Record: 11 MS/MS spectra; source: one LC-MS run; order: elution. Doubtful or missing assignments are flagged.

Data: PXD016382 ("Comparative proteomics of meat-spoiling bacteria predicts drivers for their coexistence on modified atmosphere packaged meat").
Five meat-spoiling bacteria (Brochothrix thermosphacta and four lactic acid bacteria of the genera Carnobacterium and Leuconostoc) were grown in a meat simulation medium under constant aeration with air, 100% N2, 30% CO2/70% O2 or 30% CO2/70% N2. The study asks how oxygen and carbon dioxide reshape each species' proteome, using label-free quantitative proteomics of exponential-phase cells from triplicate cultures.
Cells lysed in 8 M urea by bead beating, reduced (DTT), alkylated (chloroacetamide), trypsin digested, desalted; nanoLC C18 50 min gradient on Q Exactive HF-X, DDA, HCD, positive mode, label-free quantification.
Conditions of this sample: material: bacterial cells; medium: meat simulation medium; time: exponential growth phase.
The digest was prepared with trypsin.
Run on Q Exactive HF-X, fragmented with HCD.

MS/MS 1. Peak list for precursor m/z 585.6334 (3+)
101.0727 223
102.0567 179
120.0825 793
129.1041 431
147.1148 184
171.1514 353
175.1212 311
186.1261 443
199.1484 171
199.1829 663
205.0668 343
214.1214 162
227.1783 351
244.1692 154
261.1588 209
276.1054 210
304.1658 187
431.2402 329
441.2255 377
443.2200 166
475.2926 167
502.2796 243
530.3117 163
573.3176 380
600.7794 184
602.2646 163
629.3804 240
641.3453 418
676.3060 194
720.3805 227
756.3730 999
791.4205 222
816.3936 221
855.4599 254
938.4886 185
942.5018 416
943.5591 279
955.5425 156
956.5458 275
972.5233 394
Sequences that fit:
- KSSAGQQEFANMTINK selected as M+1 | fairly high, 90%
Matched intensity: 25%
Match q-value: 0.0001
Peak assignments: 101.0727 imm Q, 102.0567 imm E, 120.0825 imm F, 129.1041 y1-H2O, 147.1148 y1, 261.1588 y2, 475.2926 y4, 720.3805 y6, 791.4205 y7, 816.3936 b8, 938.4886 y8

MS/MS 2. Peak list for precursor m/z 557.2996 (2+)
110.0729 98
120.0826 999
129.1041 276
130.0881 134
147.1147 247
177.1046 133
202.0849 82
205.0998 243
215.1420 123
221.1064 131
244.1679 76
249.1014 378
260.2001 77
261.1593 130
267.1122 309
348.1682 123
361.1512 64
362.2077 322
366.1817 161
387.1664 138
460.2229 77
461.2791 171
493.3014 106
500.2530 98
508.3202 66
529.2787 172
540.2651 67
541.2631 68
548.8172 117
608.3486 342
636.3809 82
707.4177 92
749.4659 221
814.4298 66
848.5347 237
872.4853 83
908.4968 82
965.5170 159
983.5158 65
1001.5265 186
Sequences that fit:
- FGSNVFVTNK selected as M+1 | high, 99%
Matched intensity: 50%
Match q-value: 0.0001
Peak assignments: 120.0826 imm F, 129.1041 y1-H2O, 130.0881 y1-NH3, 147.1147 y1, 177.1046 a2, 202.0849 internal SN, 205.0998 b2, 261.1593 y2, 362.2077 y3, 461.2791 y4, 608.3486 y5, 707.4177 y6, 908.4968 y8, 965.5170 y9

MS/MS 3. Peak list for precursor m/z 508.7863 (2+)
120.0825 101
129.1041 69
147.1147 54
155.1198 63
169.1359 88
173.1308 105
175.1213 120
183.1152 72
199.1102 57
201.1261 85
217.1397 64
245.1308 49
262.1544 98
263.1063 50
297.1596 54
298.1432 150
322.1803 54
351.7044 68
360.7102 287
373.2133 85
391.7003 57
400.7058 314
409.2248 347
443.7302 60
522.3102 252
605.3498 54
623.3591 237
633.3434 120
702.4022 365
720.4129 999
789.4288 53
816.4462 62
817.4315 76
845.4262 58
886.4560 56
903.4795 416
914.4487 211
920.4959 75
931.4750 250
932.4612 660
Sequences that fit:
- ISNPT(-h2o)IFSR | low, 45%
- IS(-h2o)NPTIFSR | very low, 35%
The fragments leave the site open.
Peak assignments (first sequence): 120.0825 imm F, 173.1308 a2, 175.1213 y1, 183.1152 b2-H2O, 201.1261 b2, 245.1308 y2-NH3, 262.1544 y2, 297.1596 b3-H2O, 298.1432 b3-NH3, 351.7044 y6²⁺, 409.2248 y3, 443.7302 y8-NH3²⁺, 522.3102 y4, 605.3498 y5, 702.4022 y6, 816.4462 y7, 886.4560 y8-NH3, 903.4795 y8

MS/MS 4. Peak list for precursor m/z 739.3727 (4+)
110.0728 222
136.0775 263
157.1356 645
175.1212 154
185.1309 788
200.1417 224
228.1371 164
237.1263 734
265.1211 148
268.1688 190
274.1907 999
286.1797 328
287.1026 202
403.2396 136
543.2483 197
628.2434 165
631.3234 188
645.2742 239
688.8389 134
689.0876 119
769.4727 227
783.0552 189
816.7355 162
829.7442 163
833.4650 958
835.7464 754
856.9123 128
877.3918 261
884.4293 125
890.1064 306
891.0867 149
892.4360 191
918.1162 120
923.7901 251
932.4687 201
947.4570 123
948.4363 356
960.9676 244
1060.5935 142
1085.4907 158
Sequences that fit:
- LATYGTGQQLHAGDLIGTAHAMDQNDVR selected as M+1 | high, 98%
Matched intensity: 70%
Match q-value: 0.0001
Peak assignments: 110.0728 imm H, 136.0775 imm Y, 157.1356 a2, 175.1212 y1, 185.1309 b2, 237.1263 internal TY-CO, 265.1211 internal TY, 268.1688 b3-H2O, 274.1907 y2, 286.1797 b3, 543.2483 y9²⁺, 631.3234 y5, 783.0552 y22³⁺, 816.7355 y23³⁺, 835.7464 y24³⁺, 856.9123 y16²⁺, 877.3918 y7, 890.1064 y25³⁺, 892.4360 y17²⁺, 923.7901 y26³⁺, 947.4570 y27³⁺, 948.4363 y8, 960.9676 y18²⁺, 1085.4907 y9

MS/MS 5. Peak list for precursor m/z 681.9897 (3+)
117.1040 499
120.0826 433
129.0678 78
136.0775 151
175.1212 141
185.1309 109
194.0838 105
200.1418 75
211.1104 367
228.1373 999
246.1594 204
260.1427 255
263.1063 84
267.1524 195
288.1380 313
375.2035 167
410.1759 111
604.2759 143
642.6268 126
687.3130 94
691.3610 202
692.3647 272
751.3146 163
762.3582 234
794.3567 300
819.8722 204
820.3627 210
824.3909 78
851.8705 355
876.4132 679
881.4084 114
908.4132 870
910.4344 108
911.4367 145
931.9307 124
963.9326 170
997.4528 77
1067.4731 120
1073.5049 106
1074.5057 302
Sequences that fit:
- VQIDGDRFDFVM(ox)NDEAR selected as M+1 | high, 99%
Matched intensity: 62%
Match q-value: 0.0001
Peak assignments: 120.0826 imm F, 175.1212 y1, 200.1418 a2, 211.1104 b2-NH3, 228.1373 b2, 246.1594 y2, 263.1063 internal FD, 375.2035 y3, 410.1759 internal FDF, 604.2759 y5, 687.3130 y6-CH4SO, 751.3146 y6, 762.3582 y13-CH4SO²⁺, 794.3567 y13²⁺, 819.8722 y14-CH4SO²⁺, 851.8705 y14²⁺, 876.4132 y15-CH4SO²⁺, 908.4132 y15²⁺, 963.9326 y16-NH3²⁺, 997.4528 y8

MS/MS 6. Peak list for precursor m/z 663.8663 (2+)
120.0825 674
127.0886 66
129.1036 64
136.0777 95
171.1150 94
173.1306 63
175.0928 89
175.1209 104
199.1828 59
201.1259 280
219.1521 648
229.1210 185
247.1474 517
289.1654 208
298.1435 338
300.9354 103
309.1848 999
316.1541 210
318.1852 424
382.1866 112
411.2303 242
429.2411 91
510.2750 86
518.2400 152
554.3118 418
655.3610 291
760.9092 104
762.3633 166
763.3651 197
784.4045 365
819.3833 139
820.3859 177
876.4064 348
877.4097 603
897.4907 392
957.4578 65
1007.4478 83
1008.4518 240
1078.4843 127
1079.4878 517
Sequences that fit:
- DLSIIETPPANR selected as M+1 | high, 99%
Matched intensity: 31%
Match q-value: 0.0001
Peak assignments: 175.1209 y1, 201.1259 a2, 229.1210 b2, 289.1654 y2, 298.1435 b3-H2O, 316.1541 b3, 411.2303 b4-H2O, 429.2411 b4, 554.3118 y5, 655.3610 y6, 784.4045 y7, 897.4907 y8

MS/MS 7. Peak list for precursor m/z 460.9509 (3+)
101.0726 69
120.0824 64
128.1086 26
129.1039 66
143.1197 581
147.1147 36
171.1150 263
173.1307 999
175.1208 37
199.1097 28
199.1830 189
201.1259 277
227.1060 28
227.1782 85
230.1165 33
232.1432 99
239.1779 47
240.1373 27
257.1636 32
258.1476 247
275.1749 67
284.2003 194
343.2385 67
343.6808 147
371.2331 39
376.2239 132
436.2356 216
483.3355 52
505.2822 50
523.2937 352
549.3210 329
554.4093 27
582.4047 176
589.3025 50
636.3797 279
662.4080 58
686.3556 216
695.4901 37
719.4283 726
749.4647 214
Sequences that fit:
- KAIGLVIPELDGR | fairly high, 90%
Matched intensity: 13%
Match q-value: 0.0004
Peptide ends: one end was not made by the enzyme
Peak assignments: 175.1208 y1, 232.1432 y2, 343.6808 y6²⁺, 483.3355 b5, 554.4093 a6, 582.4047 b6, 589.3025 y5, 686.3556 y6, 695.4901 b7

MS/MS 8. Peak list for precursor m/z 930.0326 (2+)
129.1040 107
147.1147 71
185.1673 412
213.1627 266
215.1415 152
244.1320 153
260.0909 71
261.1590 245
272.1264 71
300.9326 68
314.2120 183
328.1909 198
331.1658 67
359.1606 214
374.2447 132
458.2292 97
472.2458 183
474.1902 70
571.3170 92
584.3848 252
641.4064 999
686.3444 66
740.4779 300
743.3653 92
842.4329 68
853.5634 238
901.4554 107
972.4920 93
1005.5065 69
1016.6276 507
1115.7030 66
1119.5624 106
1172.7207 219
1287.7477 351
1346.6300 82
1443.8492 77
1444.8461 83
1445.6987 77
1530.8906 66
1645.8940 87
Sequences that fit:
- VLDSGVDGVYLVGPLLNK selected as M+1 | high, 99%
Matched intensity: 83%
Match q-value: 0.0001
Peak assignments: 129.1040 y1-H2O, 147.1147 y1, 185.1673 a2, 213.1627 b2, 244.1320 y2-NH3, 260.0909 internal DSG, 261.1590 y2, 272.1264 internal GVD, 328.1909 b3, 359.1606 internal DSGV, 374.2447 y3, 472.2458 b5, 571.3170 b6, 584.3848 y5, 641.4064 y6, 686.3444 b7, 740.4779 y7, 743.3653 b8, 842.4329 b9, 853.5634 y8, 1005.5065 b10, 1016.6276 y9, 1115.7030 y10, 1172.7207 y11, 1287.7477 y12, 1443.8492 y14, 1444.8461 y14 isotope, 1645.8940 y16

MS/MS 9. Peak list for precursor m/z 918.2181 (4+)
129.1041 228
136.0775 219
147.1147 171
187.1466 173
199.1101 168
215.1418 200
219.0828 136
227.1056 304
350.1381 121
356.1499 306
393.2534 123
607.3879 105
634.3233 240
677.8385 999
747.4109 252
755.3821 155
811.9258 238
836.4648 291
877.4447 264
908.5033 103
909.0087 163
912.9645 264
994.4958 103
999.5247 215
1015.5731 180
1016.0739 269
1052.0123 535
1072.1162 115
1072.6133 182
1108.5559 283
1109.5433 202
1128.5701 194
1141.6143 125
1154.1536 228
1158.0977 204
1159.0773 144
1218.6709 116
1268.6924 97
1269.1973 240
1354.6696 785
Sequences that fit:
- IDKPGAKPDDVMNQLMAYDLVPEEYGGDTIFVK selected as M+1 | fairly high, 90%
Matched intensity: 73%
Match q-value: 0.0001
Peak assignments: 129.1041 y1-H2O, 136.0775 imm Y, 147.1147 y1, 187.1466 internal TI-CO, 199.1101 internal PE-CO, 215.1418 internal TI, 227.1056 internal PE, 350.1381 internal AYD, 356.1499 internal PEE, 393.2534 y3, 607.3879 y5, 634.3233 b12²⁺, 677.8385 y12²⁺, 755.3821 b14²⁺, 811.9258 b15²⁺, 836.4648 y8, 877.4447 b16²⁺, 912.9645 b17²⁺, 994.4958 b18²⁺, 999.5247 y9, 1052.0123 b19²⁺, 1108.5559 b20²⁺, 1128.5701 y10, 1158.0977 b21²⁺, 1354.6696 y12

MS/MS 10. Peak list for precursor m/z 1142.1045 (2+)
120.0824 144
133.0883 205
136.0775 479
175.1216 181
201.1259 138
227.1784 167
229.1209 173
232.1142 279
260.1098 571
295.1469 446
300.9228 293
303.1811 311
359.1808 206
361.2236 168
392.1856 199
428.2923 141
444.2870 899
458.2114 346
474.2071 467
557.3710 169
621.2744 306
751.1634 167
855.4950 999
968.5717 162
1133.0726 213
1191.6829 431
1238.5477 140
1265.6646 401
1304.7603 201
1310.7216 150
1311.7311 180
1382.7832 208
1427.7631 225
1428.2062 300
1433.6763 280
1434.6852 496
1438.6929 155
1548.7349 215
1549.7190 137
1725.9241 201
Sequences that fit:
- FFYVTN(deam)QANDLLPHFLSVR selected as M+1 | very low, 35%
- FFYVTNQAN(deam)DLLPHFLSVR selected as M+1 | very low, 30%
- FFYVTNQ(deam)ANDLLPHFLSVR selected as M+1 | very low, 15%
- FFYVTNQANDLLPHFLSVR selected as M+2 | very low, 10%
Deamidation and a 13C precursor both add about 1 Da.
Peak assignments (first sequence): 120.0824 imm F, 136.0775 imm Y, 175.1216 y1, 295.1469 b2, 361.2236 y3, 458.2114 b3, 855.4950 y7, 968.5717 y8, 1133.0726 precursor-NH3²⁺, 1310.7216 y11, 1311.7311 y11 isotope, 1725.9241 y15

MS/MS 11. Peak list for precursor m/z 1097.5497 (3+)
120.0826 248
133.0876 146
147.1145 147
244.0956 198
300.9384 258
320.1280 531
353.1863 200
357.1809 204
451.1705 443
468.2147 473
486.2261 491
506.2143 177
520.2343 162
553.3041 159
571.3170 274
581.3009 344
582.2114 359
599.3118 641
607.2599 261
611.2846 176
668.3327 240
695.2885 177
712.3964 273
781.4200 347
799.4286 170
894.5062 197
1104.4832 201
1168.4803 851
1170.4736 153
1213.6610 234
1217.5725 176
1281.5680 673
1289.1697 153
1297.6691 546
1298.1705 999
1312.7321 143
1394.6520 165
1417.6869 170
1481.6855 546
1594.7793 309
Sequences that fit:
- N(deam)GFMMLPDGNNIMSPVSGIVTASDEHTVIIK selected as M+2 | low, 60%
Peak assignments: 120.0826 imm F, 147.1145 y1, 320.1280 b3, 451.1705 b4, 582.2114 b5, 611.2846 internal PDGNNI, 695.2885 b6, 1213.6610 y11, 1289.1697 y25-NH3²⁺, 1297.6691 y25²⁺, 1298.1705 y25²⁺ isotope, 1312.7321 y12